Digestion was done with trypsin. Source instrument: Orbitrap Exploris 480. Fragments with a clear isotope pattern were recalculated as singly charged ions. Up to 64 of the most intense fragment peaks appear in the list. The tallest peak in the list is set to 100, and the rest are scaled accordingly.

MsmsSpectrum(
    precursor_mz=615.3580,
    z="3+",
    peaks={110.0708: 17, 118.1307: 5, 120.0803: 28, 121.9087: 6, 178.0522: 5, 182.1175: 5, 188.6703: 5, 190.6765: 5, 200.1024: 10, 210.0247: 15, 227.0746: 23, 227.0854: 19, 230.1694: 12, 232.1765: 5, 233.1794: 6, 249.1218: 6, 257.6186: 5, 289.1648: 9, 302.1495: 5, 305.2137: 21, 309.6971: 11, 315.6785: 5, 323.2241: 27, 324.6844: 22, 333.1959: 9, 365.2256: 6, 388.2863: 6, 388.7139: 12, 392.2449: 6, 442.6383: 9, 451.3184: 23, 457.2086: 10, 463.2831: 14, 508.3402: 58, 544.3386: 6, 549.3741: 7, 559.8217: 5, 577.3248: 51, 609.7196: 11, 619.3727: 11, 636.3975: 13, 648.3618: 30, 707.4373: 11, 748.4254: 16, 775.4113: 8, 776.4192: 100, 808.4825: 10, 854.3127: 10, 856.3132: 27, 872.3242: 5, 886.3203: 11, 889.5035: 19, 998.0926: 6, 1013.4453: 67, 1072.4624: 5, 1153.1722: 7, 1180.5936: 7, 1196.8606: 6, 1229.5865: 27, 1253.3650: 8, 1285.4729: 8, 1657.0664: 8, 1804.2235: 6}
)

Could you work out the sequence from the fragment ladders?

For precursor m/z 615.3580 and charge 3+: neutral mass 1843.052 Da.

y ladder, read from the C-terminal end, beginning with water plus a proton (19.018):
y1 451.3184: +432.3006 = K(+304.21)
y2 508.3402: +57.0218 = G
y3 636.3975: +128.0573 = Q
y4 707.4373: +71.0398 = A
y5 808.4825: +101.0452 = T
Subtracting the last y ion from MH+: 1035.58 = an unresolved gap

b series, reading in from the N-terminus, initial value a proton (1.007):
b1 392.2449: +391.2376 = S with the terminal +304.21
b2 463.2831: +71.0382 = A
b3 577.3248: +114.0417 = N
b4 648.3618: +71.0370 = A
b5 776.4192: +128.0574 = Q
b6 889.5035: +113.0843 = L/I

b 889.5035 plus y 808.4825 differs from the neutral mass plus two protons by 147.08 = F

We match the spectrum to [+304.2071]-SANAQIFTAQGK[+304.2071], calculated mass 1843.045 Da. The ladders do not distinguish L from I.

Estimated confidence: 0.99
Marked peaks: 776.4192 (b_5) | 508.3402 (y_2) | 577.3248 (b_3) | 648.3618 (b_4) | 120.0803 (F immonium) | 451.3184 (y_1) | 305.2137 (cleaved tag) | 889.5035 (b_6) | 748.4254 (a_5) | 463.2831 (b_2) | 636.3975 (y_3) | 707.4373 (y_4) | 619.3727 (y_3-NH3) | 808.4825 (y_5) | 200.1024 (int. AQ) | 249.1218 (int. FT) | 392.2449 (b_1)